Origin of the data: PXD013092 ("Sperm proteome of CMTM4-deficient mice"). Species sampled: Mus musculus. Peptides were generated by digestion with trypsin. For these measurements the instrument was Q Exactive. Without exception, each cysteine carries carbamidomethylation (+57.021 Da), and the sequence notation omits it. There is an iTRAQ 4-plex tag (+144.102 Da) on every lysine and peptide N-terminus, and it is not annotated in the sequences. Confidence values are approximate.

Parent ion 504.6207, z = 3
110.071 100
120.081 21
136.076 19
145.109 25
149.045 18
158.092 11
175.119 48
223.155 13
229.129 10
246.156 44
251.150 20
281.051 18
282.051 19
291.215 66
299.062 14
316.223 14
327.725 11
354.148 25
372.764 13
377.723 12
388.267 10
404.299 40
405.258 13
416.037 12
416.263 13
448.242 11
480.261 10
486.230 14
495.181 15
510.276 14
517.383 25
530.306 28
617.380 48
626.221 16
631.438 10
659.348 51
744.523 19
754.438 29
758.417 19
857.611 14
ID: SALNEVHLVVMR (confidence 99%)
PTMs: only the fixed ones
Elemental formula: C63[13C]3H114N19[15N]O18S
Theoretical neutral mass: 1510.8412 Da
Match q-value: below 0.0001
Organism: Mus musculus
Order taken from the database: S1-L3, L8-M11
Ion assignments:
110.071 100 Imm-H
120.081 21 n/a
136.076 19 n/a
145.109 25 intact tag
149.045 18 n/a
158.092 11 y_1-NH3
175.119 48 y_1
223.155 13 int(HL-CO)
229.129 10 n/a
246.156 44 n/a
251.150 20 int(HL)
281.051 18 n/a
282.051 19 n/a
291.215 66 n/a
299.062 14 n/a
316.223 14 n/a
327.725 11 n/a
354.148 25 n/a
372.764 13 n/a
377.723 12 y_6(2+)
388.267 10 a_3
404.299 40 n/a
405.258 13 n/a
416.037 12 n/a
416.263 13 b_3
448.242 11 b_7(2+)
480.261 10 n/a
486.230 14 n/a
495.181 15 n/a
510.276 14 n/a
517.383 25 n/a
530.306 28 b_4
617.380 48 y_5
626.221 16 n/a
631.438 10 n/a
659.348 51 b_5
744.523 19 n/a
754.438 29 y_6
758.417 19 b_6
857.611 14 n/a